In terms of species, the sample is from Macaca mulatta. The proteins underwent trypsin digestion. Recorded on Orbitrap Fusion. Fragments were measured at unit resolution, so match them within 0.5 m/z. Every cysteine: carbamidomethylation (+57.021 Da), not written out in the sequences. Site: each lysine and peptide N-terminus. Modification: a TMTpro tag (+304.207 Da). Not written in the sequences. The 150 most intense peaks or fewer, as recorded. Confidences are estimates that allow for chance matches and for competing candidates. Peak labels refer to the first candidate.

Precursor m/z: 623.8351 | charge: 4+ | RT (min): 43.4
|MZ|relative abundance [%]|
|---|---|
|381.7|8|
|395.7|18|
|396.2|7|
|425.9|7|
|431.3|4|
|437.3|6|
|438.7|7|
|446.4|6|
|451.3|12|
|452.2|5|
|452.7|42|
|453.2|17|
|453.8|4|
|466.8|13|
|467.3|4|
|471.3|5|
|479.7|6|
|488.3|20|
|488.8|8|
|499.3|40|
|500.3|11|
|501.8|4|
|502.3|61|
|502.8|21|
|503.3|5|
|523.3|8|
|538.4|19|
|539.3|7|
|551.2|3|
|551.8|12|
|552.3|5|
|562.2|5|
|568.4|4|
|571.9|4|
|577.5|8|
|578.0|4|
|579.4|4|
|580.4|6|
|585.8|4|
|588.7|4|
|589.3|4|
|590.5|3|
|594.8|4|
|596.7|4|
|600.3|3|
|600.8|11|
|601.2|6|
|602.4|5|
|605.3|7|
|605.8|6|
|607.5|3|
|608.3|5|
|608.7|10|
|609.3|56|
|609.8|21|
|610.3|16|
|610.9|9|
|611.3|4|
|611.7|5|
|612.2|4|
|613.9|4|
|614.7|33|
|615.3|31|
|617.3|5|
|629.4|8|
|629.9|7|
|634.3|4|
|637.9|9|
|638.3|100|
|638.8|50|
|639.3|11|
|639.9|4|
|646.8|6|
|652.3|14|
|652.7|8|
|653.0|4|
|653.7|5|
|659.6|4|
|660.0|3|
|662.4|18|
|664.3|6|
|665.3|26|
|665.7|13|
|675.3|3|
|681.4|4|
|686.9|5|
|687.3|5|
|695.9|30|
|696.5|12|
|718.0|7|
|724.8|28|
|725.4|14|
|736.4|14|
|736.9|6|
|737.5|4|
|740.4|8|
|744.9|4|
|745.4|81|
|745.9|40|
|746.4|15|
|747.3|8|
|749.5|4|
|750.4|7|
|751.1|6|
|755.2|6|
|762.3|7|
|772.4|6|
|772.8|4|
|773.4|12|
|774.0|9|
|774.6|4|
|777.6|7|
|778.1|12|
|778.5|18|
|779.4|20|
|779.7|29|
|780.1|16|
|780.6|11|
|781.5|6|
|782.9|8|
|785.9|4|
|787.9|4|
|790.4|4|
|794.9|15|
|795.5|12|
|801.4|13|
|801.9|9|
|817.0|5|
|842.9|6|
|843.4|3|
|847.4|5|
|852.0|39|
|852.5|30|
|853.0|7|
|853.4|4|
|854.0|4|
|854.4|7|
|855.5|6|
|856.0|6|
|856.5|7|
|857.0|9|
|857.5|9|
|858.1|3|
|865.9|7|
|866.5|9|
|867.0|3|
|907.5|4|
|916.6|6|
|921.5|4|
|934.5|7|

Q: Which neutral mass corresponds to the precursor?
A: 2491.311 Da, calculated as (m/z − 1.00728) × 4.

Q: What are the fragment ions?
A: 395.7 = b4++ | 451.3 = y1+ | 452.7 = b5++ | 499.3 = b2+ | 500.3 = b2+ isotope | 502.3 = b6++ | 538.4 = y2+ | 539.3 = y2+ isotope | 609.3 = b8++ | 638.3 = y8++ | 662.4 = b3+ | 695.9 = y9++ | 745.4 = y10++ | 773.4 = b4-NH3+ | 790.4 = b4+ | 794.9 = y11++ | 801.4 = b11++ | 852.0 = y12++

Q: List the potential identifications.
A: GHYQNVVDVREEHSSK
Conf.: firm, 99%
Other possibilities: nothing close

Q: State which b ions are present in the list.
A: b2, b3, b4, b5, b6, b8 and b11.